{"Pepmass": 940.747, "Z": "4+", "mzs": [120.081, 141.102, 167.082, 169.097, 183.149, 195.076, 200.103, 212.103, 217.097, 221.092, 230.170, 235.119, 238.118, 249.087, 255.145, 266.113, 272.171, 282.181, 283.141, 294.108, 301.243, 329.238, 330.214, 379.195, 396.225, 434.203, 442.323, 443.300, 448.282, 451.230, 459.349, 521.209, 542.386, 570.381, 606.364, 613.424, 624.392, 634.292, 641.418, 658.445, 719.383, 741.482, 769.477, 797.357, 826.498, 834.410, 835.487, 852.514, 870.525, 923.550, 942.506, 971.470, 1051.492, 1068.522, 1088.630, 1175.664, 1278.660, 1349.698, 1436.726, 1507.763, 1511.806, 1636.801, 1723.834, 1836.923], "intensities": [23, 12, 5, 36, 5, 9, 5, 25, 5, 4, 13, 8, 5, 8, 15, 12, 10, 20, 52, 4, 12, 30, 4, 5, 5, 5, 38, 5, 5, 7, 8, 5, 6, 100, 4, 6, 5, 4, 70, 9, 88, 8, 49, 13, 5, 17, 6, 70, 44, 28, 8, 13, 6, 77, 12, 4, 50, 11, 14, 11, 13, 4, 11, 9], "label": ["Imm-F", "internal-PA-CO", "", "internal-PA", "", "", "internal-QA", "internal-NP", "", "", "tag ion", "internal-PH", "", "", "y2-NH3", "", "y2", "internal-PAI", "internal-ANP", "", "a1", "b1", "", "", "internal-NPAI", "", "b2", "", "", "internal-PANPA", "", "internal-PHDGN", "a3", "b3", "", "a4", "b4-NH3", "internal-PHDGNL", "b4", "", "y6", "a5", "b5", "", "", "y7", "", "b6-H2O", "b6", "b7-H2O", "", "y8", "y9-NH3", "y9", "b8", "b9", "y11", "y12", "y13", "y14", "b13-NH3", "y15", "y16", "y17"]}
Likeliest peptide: (tmt)-VIQAQTAFSANPANPAILSEASAPIPHDGNLYPR 99%
Chemical formula: C165[13C]4H264N45[15N]O51; Explained intensity: 89%; Cleavages seen: 20 of 33; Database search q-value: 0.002; Protein match: Syntenin-1 (SDCBP, O00560); Residues the ladder does not order: A7-F8, A10-I17, P24-I25, G29-Y32, P33-R34

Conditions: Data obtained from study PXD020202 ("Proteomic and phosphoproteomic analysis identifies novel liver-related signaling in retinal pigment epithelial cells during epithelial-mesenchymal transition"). Sample from Homo sapiens. Sample conditions: strain: hiPSC-derived retinal pigment epithelium (from IMR-90 fibroblast iPSCs); material: cells. For digestion, trypsin was used. Instrument | Q Exactive. Fragment peaks have been charge-reduced to 1+ wherever their charge could be determined.